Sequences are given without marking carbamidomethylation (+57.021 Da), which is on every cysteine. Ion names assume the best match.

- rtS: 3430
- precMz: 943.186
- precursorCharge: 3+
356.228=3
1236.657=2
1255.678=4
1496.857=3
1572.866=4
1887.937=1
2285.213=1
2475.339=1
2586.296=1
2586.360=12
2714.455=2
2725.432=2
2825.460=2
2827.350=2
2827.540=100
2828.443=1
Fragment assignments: b3 (356.228), y22^2 (1236.657), y11 (1255.678), y13 (1496.857), b14 (1572.866), y23 (2586.360), y24 (2714.455), p (2827.540)
Possible sequences:
#1 IKNPSSALYLEDLKPGVYVITFTMK | tentative, 60%
#2 other | tentative, 40%
Neutral mass: 2826.536 Da

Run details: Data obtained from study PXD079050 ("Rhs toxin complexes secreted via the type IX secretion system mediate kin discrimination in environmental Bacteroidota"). The sample originates from Chryseobacterium nematophagum. Sample conditions: material: culture supernatant (secreted proteins); genotype: wild type; time: overnight culture; extract: TCA precipitation. Protein digestion was performed with trypsin. The data come from timsTOF HT.